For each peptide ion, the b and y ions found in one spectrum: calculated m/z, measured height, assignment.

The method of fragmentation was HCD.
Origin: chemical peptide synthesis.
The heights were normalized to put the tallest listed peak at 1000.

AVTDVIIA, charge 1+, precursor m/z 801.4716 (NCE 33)
171.113/230[b2] 203.139/30[y2]
272.160/70[b3] 387.187/1000[b4]
486.256/660[b5] 599.340/200[b6]
712.424/10[b7]

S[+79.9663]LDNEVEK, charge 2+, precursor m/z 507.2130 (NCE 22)
147.113/200[y1] 276.155/190[y2]
281.090/80[b2] 367.172/30[y6++]
375.224/80[y3] 396.117/30[b3]
504.266/60[y4] 618.309/280[y5]
639.202/20[b5] 733.336/1000[y6]
846.420/170[y7]

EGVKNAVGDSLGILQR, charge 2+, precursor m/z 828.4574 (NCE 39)
175.119/490[y1] 187.071/330[b2]
303.178/110[y2] 378.206/20[b8++]
414.235/40[b4] 416.262/140[y3]
528.278/70[b5] 529.346/20[y4]
564.288/40[b12++] 586.367/180[y5]
599.315/60[b6] 685.891/20[y13++]
699.451/80[y6] 786.483/1000[y7]
901.510/110[y8] 958.532/730[y9]
1057.600/420[y10] 1128.637/430[y11]
1242.680/480[y12] 1370.775/80[y13]

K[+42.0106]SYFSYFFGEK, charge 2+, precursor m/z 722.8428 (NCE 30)
147.113/100[y1] 258.145/590[b2]
276.155/30[y2] 333.177/230[y3]
421.208/450[b3] 480.245/370[y4]
568.277/20[b4] 627.314/240[y5]
790.377/220[y6] 877.409/710[y7]
1024.477/790[y8] 1169.530/20[b9]
1187.541/1000[y9] 1274.573/620[y10]